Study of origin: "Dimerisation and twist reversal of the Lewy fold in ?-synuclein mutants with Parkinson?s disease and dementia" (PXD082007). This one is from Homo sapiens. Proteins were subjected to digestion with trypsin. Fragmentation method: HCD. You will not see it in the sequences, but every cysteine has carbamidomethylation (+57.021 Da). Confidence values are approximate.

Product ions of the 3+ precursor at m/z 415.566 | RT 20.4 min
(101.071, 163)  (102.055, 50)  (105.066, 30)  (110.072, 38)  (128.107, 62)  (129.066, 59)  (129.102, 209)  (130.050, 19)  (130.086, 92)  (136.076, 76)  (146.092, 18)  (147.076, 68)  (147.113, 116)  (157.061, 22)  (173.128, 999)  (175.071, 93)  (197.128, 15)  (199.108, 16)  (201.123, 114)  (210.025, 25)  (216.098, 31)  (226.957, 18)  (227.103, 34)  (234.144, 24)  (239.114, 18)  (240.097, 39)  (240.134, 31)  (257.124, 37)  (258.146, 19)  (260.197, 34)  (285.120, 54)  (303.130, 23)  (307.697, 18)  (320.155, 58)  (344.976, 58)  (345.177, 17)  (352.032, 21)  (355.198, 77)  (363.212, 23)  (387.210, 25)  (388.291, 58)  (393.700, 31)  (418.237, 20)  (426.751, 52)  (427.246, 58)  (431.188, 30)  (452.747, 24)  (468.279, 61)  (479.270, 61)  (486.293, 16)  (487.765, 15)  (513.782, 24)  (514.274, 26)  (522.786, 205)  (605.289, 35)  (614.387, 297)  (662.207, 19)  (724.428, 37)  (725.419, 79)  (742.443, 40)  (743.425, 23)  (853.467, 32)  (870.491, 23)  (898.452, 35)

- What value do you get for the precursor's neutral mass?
  1243.676 Da = 3 × (m/z − 1.00728).

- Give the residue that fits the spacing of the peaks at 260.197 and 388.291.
  The step is 128.094; lysine (K) has residue mass 128.095 and matches it.

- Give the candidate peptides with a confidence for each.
  * SISSQQPEKIK	near certain

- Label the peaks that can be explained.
  Imm-Q at 101.07, Imm-E at 102.06, y1-H2O at 129.10, y1-NH3 at 130.09, internal SS-CO at 147.08, y1 at 147.11, internal SS-H2O at 157.06, a2 at 173.13, internal SS at 175.07, internal PE-CO at 199.11, b2 at 201.12, internal SQ at 216.10, internal PE at 227.10, internal EK-H2O at 240.13, internal QQ at 257.12, internal EK at 258.15, y2 at 260.20, internal SSQ-H2O at 285.12, internal SSQ at 303.13, y5^2+ at 307.70, internal PEK at 355.20, y6-NH3^2+ at 363.21, y3 at 388.29, y7-H2O^2+ at 426.75, y7-NH3^2+ at 427.25, internal SSQQ at 431.19, internal PEKI at 468.28, y8^2+ at 479.27, y9-H2O^2+ at 513.78, y9-NH3^2+ at 514.27, y9^2+ at 522.79, y5 at 614.39, y6-H2O at 724.43, y6-NH3 at 725.42, y6 at 742.44

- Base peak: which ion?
  That's a2 at m/z 173.128, in other words the first 2 residues (SI), charge 1+, minus CO.

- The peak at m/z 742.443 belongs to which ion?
  Assignment for m/z 742.443: y6, i.e. the last 6 residues (QPEKIK), charge 1+.

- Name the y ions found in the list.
  y1, y2, y3, y5, y6, y8 and y9.